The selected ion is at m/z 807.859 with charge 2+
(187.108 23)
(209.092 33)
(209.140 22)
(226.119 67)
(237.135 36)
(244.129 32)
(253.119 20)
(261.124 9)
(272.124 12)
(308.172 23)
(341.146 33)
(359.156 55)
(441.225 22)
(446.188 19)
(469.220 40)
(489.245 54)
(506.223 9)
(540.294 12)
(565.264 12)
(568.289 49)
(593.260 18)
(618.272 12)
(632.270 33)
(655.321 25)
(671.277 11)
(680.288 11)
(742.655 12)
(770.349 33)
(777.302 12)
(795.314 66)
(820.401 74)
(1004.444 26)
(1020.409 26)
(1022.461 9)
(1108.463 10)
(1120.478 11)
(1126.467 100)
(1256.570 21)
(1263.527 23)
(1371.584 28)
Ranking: {"DKDSFSDPYAHVSF": "almost certain, 99%"}
Theoretical neutral mass: 1613.6998 Da
Intensity explained: 83%
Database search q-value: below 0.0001
Protein: Myoferlin (Myof, Q69ZN7)
Taxon: Mus musculus
Precursor neutral mass: 1613.703 Da
Assigned peaks: 253.12 -> y2 | 489.25 -> y4 | 820.40 -> y7 | 1022.46 -> y9 | 1256.57 -> y11 | 1371.58 -> y12 | 244.13 -> b2 | 359.16 -> b3 | 446.19 -> b4 | 593.26 -> b5 | 680.29 -> b6 | 795.31 -> b7 | 1126.47 -> b10 | 1263.53 -> b11 | 632.27 -> b11²⁺ | 1004.44 -> y9-H2O | 226.12 -> b2-H2O | 341.15 -> b3-H2O | 777.30 -> b7-H2O | 1108.46 -> b10-H2O | 565.26 -> a5 | 187.11 -> VS internal | 209.14 -> HV-CO internal | 237.14 -> HV internal | 261.12 -> PY internal | 308.17 -> AHV internal | 469.22 -> PYAH internal | 568.29 -> PYAHV internal | 655.32 -> PYAHVS internal

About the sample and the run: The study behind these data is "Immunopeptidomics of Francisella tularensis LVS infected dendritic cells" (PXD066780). Enzyme field: none; sample not digested. Spectrometer: Q Exactive.